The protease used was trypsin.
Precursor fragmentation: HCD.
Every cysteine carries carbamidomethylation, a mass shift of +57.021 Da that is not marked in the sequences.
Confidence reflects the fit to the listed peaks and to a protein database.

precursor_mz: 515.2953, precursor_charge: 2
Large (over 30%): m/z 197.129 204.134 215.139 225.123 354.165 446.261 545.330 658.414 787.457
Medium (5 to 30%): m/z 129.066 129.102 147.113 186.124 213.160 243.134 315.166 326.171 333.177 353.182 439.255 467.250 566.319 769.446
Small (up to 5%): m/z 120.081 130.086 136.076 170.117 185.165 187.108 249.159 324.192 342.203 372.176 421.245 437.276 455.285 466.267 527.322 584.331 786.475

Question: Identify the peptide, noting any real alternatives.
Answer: EIQ(+0.98)IVLEGK
Assignment confidence: very strong, 99%
Alternative assignments: none in contention

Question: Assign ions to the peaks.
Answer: y1-H2O 129.10, y1-NH3 130.09, y1 147.11, internal-IV-CO 185.17, y2-H2O 186.12, y2-NH3 187.11, y2 204.13, internal-IV 213.16, a2 215.14, b2-H2O 225.12, b2 243.13, y3-H2O 315.17, y3 333.18, internal-Q(+0.98)IV 342.20, b3-H2O 354.17, b3 372.18, y4 446.26, internal-IQ(+0.98)IV 455.29, b4-H2O 467.25, y5-H2O 527.32, y5 545.33, b5-H2O 566.32, b5 584.33, y6 658.41, y7-H2O 769.45, y7 787.46

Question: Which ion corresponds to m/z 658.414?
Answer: Identity of m/z 658.414: y6 - the last 6 residues (IVLEGK), charge 1+.